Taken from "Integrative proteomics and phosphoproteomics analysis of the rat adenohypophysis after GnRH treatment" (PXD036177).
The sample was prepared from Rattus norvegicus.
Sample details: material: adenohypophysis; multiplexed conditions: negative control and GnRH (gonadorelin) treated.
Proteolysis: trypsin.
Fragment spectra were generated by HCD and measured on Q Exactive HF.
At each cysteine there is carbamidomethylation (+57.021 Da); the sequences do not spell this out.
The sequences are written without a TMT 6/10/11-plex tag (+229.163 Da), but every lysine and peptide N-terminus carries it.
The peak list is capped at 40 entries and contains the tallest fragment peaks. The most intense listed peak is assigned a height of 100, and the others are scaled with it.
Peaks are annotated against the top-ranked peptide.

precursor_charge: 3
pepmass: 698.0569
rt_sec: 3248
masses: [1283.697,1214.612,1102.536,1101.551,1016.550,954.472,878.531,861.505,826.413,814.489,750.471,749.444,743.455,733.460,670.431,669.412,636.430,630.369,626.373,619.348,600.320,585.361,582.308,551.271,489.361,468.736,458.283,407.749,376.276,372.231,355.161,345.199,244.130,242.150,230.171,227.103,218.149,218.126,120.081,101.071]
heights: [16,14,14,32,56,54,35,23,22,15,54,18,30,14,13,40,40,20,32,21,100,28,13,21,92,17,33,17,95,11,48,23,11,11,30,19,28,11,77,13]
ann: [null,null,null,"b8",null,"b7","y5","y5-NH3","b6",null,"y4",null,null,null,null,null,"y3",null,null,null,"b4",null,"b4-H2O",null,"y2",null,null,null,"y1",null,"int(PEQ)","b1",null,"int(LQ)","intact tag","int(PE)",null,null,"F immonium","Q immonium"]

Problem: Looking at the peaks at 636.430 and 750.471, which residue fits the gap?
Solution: The gap comes to 114.041. The residue that fits is asparagine (N), residue mass 114.043.

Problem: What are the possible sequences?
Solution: DPGTPEQFLQNFLK [firm]

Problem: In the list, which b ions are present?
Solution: b1, b4, b6, b7 and b8.

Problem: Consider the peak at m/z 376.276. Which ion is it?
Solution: You are looking at y1 at m/z 376.276, which corresponds to the last residue (K), charge 1+.

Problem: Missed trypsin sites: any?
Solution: No missed sites.